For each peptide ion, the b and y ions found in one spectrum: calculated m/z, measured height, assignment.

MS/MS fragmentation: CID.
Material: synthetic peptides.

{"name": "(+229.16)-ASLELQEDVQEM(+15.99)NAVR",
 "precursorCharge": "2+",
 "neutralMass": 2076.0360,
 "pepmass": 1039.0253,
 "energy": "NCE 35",
 "moz": [1902.932, 1803.863, 1776.843, 1732.826, 1689.811, 1618.783, 1576.727, 1471.748, 1447.685, 1342.705, 1334.600, 1214.647, 1206.542, 1115.578, 1077.499, 1000.551, 962.472, 888.925, 871.509, 863.404, 845.409, 743.450, 735.345, 667.804, 630.366, 606.303, 603.775, 501.323, 459.267, 388.239, 345.224, 301.207],
 "y": [7, 1, 6, 1, 3, 1, 6, 19, 17, 14, 16, 27, 16, 100, 17, 33, 56, 1, 27, 16, 7, 31, 6, 1, 47, 4, 9, 16, 6, 9, 4, 4],
 "label": ["b15", "b14", "y15", "b13", "y14", "b12", "y13", "b11", "y12", "b10", "y11", "b9", "y10", "b8", "y9", "b7", "y8", "y15(2+)", "b6", "y7", "y14(2+)", "b5", "y6", "y11(2+)", "b4", "y5", "y10(2+)", "b3", "y4", "b2", "y3", "b1"]}

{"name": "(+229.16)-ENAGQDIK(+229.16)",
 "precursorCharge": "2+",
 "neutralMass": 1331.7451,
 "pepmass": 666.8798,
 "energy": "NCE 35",
 "moz": [974.547, 957.484, 860.504, 844.400, 789.467, 732.445, 729.373, 604.387, 601.314, 544.293, 489.360, 487.777, 473.256, 430.756, 376.276, 359.213],
 "y": [18, 18, 8, 100, 11, 3, 6, 9, 6, 9, 89, 2, 11, 2, 22, 13],
 "label": ["y7", "b7", "y6", "b6", "y5", "y4", "b5", "y3", "b4", "b3", "y2", "y7(2+)", "b2", "y6(2+)", "y1", "b1"]}

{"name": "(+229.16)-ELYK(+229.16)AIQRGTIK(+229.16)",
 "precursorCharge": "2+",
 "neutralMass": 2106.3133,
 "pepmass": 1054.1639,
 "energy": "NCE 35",
 "moz": [1749.115, 1732.052, 1636.031, 1618.968, 1517.920, 1472.968, 1460.899, 1304.798, 1176.739, 1115.710, 1063.655, 1044.673, 992.618, 931.589, 875.061, 866.530, 818.519, 809.988, 803.530, 759.464, 736.987, 730.953, 652.903, 647.429, 635.360, 590.407, 588.873, 558.359, 489.360, 472.297, 376.276, 359.213],
 "y": [7, 14, 8, 4, 2, 10, 9, 11, 14, 22, 13, 18, 33, 11, 100, 32, 12, 17, 13, 3, 4, 4, 5, 17, 7, 5, 1, 1, 7, 7, 23, 6],
 "label": ["y11", "b11", "y10", "b10", "b9", "y9", "b8", "b7", "b6", "y8", "b5", "y7", "b4", "y6", "y11(2+)", "b11(2+)", "y10(2+)", "b10(2+)", "y5", "b9(2+)", "y9(2+)", "b8(2+)", "b7(2+)", "y4", "b3", "y3", "b6(2+)", "y8(2+)", "y2", "b2", "y1", "b1"]}